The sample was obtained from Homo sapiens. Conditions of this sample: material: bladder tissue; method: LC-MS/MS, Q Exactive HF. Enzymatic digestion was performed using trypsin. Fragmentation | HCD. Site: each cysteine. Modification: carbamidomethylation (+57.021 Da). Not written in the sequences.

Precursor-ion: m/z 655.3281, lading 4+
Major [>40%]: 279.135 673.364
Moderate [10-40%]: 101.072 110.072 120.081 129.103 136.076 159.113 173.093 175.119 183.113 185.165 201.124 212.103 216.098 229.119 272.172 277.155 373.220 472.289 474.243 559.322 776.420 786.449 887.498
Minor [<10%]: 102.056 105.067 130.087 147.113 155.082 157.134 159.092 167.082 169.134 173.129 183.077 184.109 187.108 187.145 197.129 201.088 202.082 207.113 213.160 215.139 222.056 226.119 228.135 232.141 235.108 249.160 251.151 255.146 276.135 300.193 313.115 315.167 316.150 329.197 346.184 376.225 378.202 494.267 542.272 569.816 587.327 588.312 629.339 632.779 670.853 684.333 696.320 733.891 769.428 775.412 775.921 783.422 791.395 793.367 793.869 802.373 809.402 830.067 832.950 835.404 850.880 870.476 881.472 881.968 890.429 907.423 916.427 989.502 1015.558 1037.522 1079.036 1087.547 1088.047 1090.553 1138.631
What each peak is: 175.119 (y1 +R), 272.172 (y2 +P), 373.220 (y3 +T), 472.289 (y4 +V), 559.322 (y5 +S), 673.364 (y6 +N), 786.449 (y7 +L), 887.498 (y8 +T), 1015.558 (y9 +Q), 1087.547 (y19^2), 835.404 (y22^3 +DSQ), 229.119 (b2 +ID), 316.150 (b3 +S), 916.427 (b16^2), 255.146 (y2-NH3), 228.135 (y4-NH3^2), 769.428 (y7-NH3), 870.476 (y8-NH3), 1079.036 (y19-NH3^2), 793.367 (b14-NH3^2), 907.423 (b16-H2O^2), 201.124 (a2), 159.113 (SV-CO internal), 187.108 (SV internal), 187.145 (TL-CO internal), 197.129 (TL-H2O internal), 202.082 (NS internal), 215.139 (TL internal), 216.098 (SQ internal), 251.151 (HL internal), 276.135 (FQ internal), 315.167 (LNS internal), 101.072 (Imm-Q), 102.056 (Imm-E), 110.072 (Imm-H), 120.081 (Imm-F), 793.869 (b14-NH3^2+i), 1088.047 (y19^2+i)
Peptide: IDSQTNSSHLKDEFQTLNSVTPR isolated at M+1 (90%)
Elemental formula: C110H177N33O41 | Theoretical neutral mass: 2616.2780 Da | Matched intensity: 50% | Taxon: Homo sapiens | Measured neutral mass: 2617.283 Da (M+1 peak) | Order taken from the database: T5-F14